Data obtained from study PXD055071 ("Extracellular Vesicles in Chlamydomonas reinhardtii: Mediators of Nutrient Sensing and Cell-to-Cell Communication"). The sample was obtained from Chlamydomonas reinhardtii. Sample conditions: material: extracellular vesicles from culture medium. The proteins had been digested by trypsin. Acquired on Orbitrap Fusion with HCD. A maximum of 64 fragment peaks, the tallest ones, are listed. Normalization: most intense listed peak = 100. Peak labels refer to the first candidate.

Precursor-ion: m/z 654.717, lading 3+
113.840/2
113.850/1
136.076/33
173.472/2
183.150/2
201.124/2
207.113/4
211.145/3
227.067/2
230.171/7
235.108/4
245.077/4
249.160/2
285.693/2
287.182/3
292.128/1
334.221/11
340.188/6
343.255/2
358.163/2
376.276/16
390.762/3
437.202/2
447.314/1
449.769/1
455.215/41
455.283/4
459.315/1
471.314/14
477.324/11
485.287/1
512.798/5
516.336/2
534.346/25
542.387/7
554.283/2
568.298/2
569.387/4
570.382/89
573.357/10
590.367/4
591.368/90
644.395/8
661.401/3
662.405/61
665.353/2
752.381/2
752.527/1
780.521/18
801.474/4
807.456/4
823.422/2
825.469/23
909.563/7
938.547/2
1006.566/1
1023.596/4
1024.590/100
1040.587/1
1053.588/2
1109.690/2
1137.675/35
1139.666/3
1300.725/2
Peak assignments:
- y1, 376.276
- y2, 477.324
- y3, 534.346
- y4, 591.368
- y5, 662.405
- y6, 825.469
- y7, 938.547
- y8, 1053.588
- b1, 343.255
- b2, 471.314
- b3, 570.382
- b5, 780.521
- b6, 909.563
- b7, 1024.590
- b8, 1137.675
- y2-H2O, 459.315
- y3-H2O, 516.336
- y4-H2O, 573.357
- y4-H2O^2+, 287.182
- y5-H2O, 644.395
- y6-H2O, 807.456
- a3, 542.387
- a5, 752.527
- internal-PL-CO, 183.150
- internal-YA-CO, 207.113
- internal-PL, 211.145
- internal-ED-H2O, 227.067
- internal-YA, 235.108
- internal-ED, 245.077
- internal-YAG, 292.128
- internal-PLE, 340.188
- internal-LED, 358.163
- internal-PLED, 455.215
- internal-PLEDL, 568.298
- Y immonium, 136.076
- tag ion, 230.171
Peptide: [+229.1629]-LQVPLEDLYAGGTK[+229.1629] [0.99]
Chemical formula: C84[13C]8H150N18[15N]2O26 | Monoisotopic mass: 1961.1239 Da | Share of listed intensity explained: 89% | Backbone bonds with an ion: 12 of 13 | Order taken from the database: P4-L5